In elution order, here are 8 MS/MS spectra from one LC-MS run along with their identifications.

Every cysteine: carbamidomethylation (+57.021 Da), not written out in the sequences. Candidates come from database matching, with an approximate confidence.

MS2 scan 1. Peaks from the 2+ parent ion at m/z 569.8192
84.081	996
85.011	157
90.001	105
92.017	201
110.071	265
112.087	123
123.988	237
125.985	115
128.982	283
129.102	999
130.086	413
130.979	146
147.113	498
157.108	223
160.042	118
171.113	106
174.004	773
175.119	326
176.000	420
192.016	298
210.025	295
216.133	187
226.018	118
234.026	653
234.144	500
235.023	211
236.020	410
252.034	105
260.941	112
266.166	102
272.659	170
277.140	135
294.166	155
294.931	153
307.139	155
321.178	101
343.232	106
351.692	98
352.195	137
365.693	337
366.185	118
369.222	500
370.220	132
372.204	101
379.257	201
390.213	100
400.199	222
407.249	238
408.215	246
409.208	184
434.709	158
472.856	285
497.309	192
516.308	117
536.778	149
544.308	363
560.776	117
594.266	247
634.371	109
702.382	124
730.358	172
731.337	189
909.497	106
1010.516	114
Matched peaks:
ion	m/z
y1	175.119
y3	369.222
y4	497.309
y5	634.371
y8	909.497
y9	1010.516
y1-H2O	157.108
y3-NH3	352.195
K-NH3 immonium	84.081
H immonium	110.071
R-NH3 immonium	112.087
y3 M+1	370.220
Proposed peptide: KTSTSHKPPR
Reliability: 90%
Another precursor seems to contribute: RHIHGESSSK [z=2] - y1 147.113, y2 234.144, b2 294.166, y3 321.178, b3 407.249, b4 544.308, y6 594.266, b6 730.358

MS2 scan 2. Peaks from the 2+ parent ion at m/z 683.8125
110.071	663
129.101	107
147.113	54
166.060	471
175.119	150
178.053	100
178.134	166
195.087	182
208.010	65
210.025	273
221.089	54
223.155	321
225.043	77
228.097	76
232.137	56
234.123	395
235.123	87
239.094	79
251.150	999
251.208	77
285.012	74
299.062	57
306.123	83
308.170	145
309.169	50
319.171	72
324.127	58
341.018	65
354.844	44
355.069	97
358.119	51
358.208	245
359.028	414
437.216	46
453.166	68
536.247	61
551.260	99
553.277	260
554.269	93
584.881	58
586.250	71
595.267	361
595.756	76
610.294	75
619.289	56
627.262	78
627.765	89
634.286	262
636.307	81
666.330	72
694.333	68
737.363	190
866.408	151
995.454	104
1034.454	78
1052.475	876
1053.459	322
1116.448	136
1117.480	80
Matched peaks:
ion	m/z
y1	175.119
y2	232.137
y3	319.171
y5	553.277
y10	1116.448
y11++	627.262
b2	251.150
b3	308.170
b4	437.216
y5-NH3	536.247
y7-CH4SO	737.363
y8-CH4SO	866.408
y9-CH4SO	995.454
y10-CH4SO	1052.475
y11-CH4SO++	595.267
b10-H2O	1117.480
a2	223.155
internal HGE-H2O	306.123
internal HGE	324.127
internal HGEE	453.166
H immonium	110.071
b3 M+1	309.169
y11++ M+1	627.765
Proposed peptide: LHGEETM[+15.9949]PHSGR
Reliability: 99%

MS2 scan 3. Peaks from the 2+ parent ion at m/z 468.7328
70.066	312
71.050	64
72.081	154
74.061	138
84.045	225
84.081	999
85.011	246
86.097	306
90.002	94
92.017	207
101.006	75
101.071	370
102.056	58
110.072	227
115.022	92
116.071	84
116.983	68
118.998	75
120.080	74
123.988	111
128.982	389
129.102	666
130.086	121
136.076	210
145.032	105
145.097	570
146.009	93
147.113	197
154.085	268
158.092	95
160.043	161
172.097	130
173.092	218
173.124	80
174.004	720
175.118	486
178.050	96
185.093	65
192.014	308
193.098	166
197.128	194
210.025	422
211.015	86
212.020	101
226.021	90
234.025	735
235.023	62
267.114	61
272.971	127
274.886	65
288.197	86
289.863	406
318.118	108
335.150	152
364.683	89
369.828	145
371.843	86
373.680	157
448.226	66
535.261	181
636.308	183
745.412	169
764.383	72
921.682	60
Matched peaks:
ion	m/z
y1	175.118
y2	335.150
y3	448.226
y4	535.261
y5	636.308
y6	764.383
b2	173.092
y1-NH3	158.092
y2-NH3	318.118
y6-H2O++	373.680
a1	74.061
a2	145.097
Q-NH3 immonium	84.045
L/I immonium	86.097
Q immonium	101.071
Proposed peptide: TAQTSICR
Reliability: 99%

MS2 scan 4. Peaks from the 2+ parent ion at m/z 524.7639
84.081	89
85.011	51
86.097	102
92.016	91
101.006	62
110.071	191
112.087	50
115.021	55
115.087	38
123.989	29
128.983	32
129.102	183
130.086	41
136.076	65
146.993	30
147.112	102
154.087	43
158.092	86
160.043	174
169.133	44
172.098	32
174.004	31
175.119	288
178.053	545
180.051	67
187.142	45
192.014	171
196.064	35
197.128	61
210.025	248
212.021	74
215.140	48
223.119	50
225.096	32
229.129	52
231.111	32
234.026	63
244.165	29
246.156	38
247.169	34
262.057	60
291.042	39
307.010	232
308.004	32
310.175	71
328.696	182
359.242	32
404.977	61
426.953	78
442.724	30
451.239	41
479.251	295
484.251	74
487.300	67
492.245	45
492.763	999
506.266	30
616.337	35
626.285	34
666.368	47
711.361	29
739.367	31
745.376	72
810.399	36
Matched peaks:
ion	m/z
y1	175.119
y2	246.156
y3	359.242
y4	487.300
y5	616.337
y6	745.376
y7++	451.239
y1-NH3	158.092
y2-NH3	229.129
y7-NH3++	442.724
b5-CH4SO	626.285
b6-CH4SO	739.367
b7-CH4SO	810.399
precursor-CH4SO++	492.763
L/I immonium	86.097
R-NH3 immonium	112.087
Proposed peptide: M[+15.9949]REEQLAR
Reliability: 90%

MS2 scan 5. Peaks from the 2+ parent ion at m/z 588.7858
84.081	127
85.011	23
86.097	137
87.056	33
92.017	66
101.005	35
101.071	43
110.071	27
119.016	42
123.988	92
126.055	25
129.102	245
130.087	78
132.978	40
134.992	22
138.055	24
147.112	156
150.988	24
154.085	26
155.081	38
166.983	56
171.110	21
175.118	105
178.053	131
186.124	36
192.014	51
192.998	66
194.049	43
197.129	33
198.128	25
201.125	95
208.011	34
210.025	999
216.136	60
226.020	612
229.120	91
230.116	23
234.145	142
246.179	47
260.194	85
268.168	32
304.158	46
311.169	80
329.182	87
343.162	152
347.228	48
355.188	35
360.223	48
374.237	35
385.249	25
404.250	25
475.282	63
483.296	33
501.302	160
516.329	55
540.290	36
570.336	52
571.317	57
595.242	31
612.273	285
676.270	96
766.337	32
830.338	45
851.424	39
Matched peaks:
ion	m/z
y1	147.112
y2	234.145
y3	347.228
y4	404.250
y5	501.302
b5	676.270
b7	830.338
y1-H2O	129.102
y1-NH3	130.087
y2-H2O	216.136
y5-H2O	483.296
b5-CH4SO	612.273
b7-CH4SO	766.337
K-NH3 immonium	84.081
L/I immonium	86.097
Q immonium	101.071
Proposed peptide: RQEM[+15.9949]DPGLSK
Reliability: 99%

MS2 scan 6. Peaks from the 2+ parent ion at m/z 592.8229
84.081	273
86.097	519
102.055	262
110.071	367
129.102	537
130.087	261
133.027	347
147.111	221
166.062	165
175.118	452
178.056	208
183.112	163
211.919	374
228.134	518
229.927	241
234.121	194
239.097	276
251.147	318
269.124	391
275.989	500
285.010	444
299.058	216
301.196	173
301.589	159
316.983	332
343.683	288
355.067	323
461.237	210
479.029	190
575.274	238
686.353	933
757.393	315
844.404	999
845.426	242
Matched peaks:
ion	m/z
y1	175.118
y4	461.237
y6	686.353
y6++	343.683
y7	757.393
b3	228.134
L/I immonium	86.097
Proposed peptide: AGVISAPQSQAR
Reliability: 95%

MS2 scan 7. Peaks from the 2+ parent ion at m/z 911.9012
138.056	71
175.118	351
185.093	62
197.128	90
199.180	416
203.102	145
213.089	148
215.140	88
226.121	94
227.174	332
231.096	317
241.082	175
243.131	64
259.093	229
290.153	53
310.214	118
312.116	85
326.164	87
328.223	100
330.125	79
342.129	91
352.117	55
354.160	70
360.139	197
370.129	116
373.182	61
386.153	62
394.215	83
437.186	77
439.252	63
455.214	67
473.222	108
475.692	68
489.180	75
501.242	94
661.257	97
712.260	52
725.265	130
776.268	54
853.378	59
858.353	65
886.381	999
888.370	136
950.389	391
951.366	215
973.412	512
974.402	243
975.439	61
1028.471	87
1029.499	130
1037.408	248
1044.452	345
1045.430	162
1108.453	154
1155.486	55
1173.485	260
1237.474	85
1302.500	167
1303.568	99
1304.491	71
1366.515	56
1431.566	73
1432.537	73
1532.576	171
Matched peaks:
ion	m/z
y1	175.118
y2	290.153
y3	437.186
y5	725.265
y7	950.389
y7++	475.692
y8	1037.408
y9	1108.453
y10	1237.474
y11	1366.515
b2	227.174
b3	328.223
y3-CH4SO	373.182
y4-CH4SO	501.242
y7-CH4SO	886.381
y8-CH4SO	973.412
y9-CH4SO	1044.452
y10-CH4SO	1173.485
y12-CH4SO	1431.566
b3-H2O	310.214
b4-H2O	439.252
a2	199.180
internal EEA-H2O	312.116
internal EEA	330.125
internal TEE-H2O	342.129
internal TEE	360.139
internal PQC	386.153
internal LTEE	473.222
internal TEEE	489.180
internal PQCQM[+15.9949]D	776.268
y8-CH4SO M+1	974.402
Proposed peptide: ILTEEEASPQCQM[+15.9949]DR
Reliability: 99%

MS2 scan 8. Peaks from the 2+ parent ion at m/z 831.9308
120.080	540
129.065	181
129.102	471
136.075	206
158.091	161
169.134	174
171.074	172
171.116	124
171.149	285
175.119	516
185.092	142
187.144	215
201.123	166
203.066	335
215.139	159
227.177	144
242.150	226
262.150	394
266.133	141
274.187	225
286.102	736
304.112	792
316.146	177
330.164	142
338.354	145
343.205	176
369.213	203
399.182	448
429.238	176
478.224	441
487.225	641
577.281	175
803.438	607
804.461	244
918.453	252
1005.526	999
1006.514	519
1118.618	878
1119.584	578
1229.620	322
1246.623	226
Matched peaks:
ion	m/z
y1	175.119
y2	262.150
y4	478.224
y5	577.281
y7	803.438
y8	918.453
y9	1005.526
y10	1118.618
y11	1246.623
b2	203.066
b3	304.112
y1-NH3	158.091
y11-NH3	1229.620
b3-H2O	286.102
b4-H2O	399.182
internal TL-CO	187.144
internal IS	201.123
internal TL	215.139
internal LL	227.177
internal LQ	242.150
internal ISD	316.146
internal DTL	330.164
internal ISDL	429.238
y9 M+1	1006.514
Proposed peptide: SDTLQISDLLVSESR
Reliability: 99%

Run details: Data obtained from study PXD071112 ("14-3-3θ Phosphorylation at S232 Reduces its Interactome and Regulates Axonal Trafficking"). This sample is of Mus musculus origin. Experimental condition: material: cerebral cortex; genotype: 14-3-3θ S232A knock-in; sex: male; time: 3 months of age; extract: anti-14-3-3θ immunoprecipitation. Proteolytic enzyme: trypsin. Fragment spectra were generated by HCD and measured on LTQ Orbitrap Velos.